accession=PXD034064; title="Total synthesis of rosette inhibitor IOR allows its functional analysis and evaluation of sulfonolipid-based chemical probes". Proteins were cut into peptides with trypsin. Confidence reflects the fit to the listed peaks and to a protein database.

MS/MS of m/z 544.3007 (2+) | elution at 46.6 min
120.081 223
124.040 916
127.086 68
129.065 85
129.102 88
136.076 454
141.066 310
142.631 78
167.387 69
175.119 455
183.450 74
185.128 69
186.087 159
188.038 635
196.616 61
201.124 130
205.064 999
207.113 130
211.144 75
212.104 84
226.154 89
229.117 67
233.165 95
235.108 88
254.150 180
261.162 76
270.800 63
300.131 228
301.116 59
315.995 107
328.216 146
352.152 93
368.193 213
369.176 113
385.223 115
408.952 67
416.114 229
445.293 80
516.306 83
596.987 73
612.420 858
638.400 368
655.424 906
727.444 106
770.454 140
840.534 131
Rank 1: GM(ox)LDPIVK(carb)R
Match probability: 90%
Modified residues: oxidation on M2 and carbamylation on K8
Molecular formula: C46H82N14O14S
Calculated monoisotopic mass: 1086.5856 Da
Cleavages seen: 5 of 8
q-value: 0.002
Protein match: Uncharacterized protein (PTSG_01927, F2TZC9)
Position in protein: 1891-1899
Species: Salpingoeca rosetta
Precursor neutral mass: 1086.587 Da
Order not shown by the fragments: G1-M2, P5-I6, V7-K8
What each peak is: 141.066 b2-CH4SO, 175.119 y1, 205.064 b2, 254.150 b3-CH4SO, 328.216 y5(2+), 369.176 b4-CH4SO, 445.293 y3, 638.400 y5-NH3, 655.424 y5, 770.454 y6